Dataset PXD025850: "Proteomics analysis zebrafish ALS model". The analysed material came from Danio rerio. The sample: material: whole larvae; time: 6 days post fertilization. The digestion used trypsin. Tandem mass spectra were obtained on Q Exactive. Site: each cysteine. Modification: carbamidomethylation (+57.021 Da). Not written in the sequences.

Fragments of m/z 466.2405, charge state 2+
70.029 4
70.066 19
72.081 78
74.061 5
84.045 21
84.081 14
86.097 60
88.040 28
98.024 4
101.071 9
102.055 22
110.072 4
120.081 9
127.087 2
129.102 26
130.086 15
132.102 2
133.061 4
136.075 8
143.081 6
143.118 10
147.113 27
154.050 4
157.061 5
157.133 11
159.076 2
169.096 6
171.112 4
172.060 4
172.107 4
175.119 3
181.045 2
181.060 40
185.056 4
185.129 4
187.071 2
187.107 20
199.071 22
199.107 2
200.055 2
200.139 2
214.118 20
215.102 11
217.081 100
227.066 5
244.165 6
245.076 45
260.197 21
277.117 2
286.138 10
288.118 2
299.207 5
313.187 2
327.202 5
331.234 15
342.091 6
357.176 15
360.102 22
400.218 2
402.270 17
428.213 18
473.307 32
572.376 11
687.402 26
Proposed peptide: DEDVAAALK 99%
Modifications: none | Elemental formula: C39H66N10O16 | Theoretical neutral mass: 930.4658 Da | Matched intensity: 77% | Cleavages seen: 7 of 8 | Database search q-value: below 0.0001 | Protein match: Parvalbumin-2 (pvalb2, Q9I8V0) | Observed mass: 930.466 Da
Fragment ions: 147.113 (y1); 260.197 (y2); 331.234 (y3); 402.270 (y4); 473.307 (y5); 572.376 (y6); 687.402 (y7); 245.076 (b2); 360.102 (b3); 129.102 (y1-H2O); 130.086 (y1-NH3); 227.066 (b2-H2O); 342.091 (b3-H2O); 88.040 (a1); 217.081 (a2); 143.081 (internal AA); 143.118 (internal VA-CO); 157.133 (internal AL-CO); 171.112 (internal VA); 185.129 (internal AL); 187.107 (internal DV-CO); 214.118 (internal AAA); 215.102 (internal DV); 286.138 (internal DVA); 313.187 (internal VAAA); 327.202 (internal AAAL); 357.176 (internal DVAA); 72.081 (immonium V); 84.045 (immonium E-H2O); 84.081 (immonium K-NH3); 86.097 (immonium L/I); 102.055 (immonium E)